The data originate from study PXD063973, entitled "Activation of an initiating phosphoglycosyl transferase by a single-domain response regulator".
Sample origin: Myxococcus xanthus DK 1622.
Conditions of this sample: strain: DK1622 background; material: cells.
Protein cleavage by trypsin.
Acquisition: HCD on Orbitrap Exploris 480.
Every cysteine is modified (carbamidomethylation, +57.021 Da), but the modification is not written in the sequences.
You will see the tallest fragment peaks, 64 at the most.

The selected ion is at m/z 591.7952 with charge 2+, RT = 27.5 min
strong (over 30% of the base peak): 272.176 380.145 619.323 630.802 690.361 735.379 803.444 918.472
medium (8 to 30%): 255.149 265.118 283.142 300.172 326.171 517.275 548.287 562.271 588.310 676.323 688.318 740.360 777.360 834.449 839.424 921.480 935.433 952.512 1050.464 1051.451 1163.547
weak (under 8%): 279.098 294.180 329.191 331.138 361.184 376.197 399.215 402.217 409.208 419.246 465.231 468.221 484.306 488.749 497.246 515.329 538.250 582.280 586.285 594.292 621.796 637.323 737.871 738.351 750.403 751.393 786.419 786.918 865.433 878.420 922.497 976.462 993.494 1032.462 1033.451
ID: TYDIAAEMLR - 99%
Molecular formula: C51H83N13O17S; Calculated mass: 1181.5751 Da; Mass error: +0.7 ppm; Explained intensity: 39%; Cleavages seen: 6 of 9; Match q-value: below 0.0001; Protein match: GTP cyclohydrolase-2 (ribA, Q1D4N5)
Peaks accounted for:
918.472,y8
690.361,y6
380.145,b3
619.323,y5
803.444,y7
265.118,b2
548.287,y4
419.246,y3
402.217,y3-NH3
786.419,y7-NH3
Another precursor seems to contribute: WLVDPLDGTTNYSHR (3+, m/z 591.96): b2 300.172, y4 562.271, y6 777.360, b7 839.424, y8 935.433, y9 1050.464, y10 1163.547